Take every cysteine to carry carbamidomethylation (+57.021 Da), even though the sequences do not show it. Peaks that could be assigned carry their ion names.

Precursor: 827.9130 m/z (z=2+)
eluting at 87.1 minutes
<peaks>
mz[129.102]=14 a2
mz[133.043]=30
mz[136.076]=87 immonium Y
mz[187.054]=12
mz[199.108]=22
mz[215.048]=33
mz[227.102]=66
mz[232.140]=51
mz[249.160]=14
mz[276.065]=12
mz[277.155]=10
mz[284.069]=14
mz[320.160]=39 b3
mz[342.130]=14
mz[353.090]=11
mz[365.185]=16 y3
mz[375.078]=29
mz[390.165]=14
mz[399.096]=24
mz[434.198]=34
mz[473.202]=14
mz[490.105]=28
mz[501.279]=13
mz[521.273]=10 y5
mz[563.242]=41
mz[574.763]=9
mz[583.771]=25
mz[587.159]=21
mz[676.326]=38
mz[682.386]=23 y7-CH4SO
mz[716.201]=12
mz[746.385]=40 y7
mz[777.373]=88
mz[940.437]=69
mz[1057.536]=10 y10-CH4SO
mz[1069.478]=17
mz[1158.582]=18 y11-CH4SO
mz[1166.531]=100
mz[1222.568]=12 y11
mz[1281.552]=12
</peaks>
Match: GVYLTDIM(ox)PQGVAM(ox)K, probability 90%
PTMs: oxidation on M8 and oxidation on M14; Elemental formula: C72H119N17O23S2; Calculated monoisotopic mass: 1653.8106 Da; Explained intensity: 24%; Cleavages seen: 5 of 14; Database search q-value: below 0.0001; Protein match: Na(+)/H(+) exchange regulatory cofactor NHE-RF3 (Pdzk1, Q9JIL4); Residues: 157-171; Taxon: Mus musculus; Observed mass: 1653.811 Da; Order not shown by the fragments: G1-Y3, T5-M8, P9-Q10, G11-V12, A13-K15

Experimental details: Material from Mus musculus was analysed. Sample conditions: genotype: wild type; material: kidney; extract: integral membrane fraction (carbonate-extracted); time: adult. Peptides were produced with trypsin as the protease.